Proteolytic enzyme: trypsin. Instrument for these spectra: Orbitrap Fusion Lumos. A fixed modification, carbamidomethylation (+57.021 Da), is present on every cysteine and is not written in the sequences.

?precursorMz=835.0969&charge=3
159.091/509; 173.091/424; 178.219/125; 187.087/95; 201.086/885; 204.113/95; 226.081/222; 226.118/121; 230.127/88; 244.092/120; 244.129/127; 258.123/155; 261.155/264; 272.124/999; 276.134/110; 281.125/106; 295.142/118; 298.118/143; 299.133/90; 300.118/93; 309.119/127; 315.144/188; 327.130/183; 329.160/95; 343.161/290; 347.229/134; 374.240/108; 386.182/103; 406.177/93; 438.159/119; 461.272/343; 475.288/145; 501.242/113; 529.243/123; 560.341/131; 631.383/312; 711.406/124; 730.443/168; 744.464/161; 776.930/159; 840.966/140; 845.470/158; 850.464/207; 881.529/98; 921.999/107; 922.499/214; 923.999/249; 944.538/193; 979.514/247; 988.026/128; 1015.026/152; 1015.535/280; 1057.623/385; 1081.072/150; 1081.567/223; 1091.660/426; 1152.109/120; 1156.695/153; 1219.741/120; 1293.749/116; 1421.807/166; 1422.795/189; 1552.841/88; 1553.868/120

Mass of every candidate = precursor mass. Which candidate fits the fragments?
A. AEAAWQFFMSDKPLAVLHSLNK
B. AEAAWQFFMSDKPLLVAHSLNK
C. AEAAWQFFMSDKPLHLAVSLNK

Candidate C. b and y ions matched to peaks: 19 for A, 19 for B and 22 for C.

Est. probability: 99%
Peak annotations:
272.124 b(3)
201.086 b(2)
159.091 imm W
1091.660 y(10)
173.091 a(2)
461.272 y(4)
631.383 y(6)
343.161 b(4)
261.155 y(2)
923.999 y(16)++
979.514 y(17)-NH3++
1081.567 y(18)++ 13C
850.464 y(15)++
315.144 internal WQ
1421.807 y(13)
744.464 y(7)
776.930 y(14)++
258.123 internal AW
1081.072 y(18)++
560.341 y(5)
988.026 y(17)++
244.129 a(3)
711.406 y(13)++
529.243 b(5)
1152.109 y(20)++
1219.741 y(11)
295.142 internal FF
501.242 a(5)
276.134 internal QF
374.240 y(3)
386.182 internal AWQ
881.529 y(8)
329.160 internal AAW
1552.841 y(14)
230.127 internal AW-CO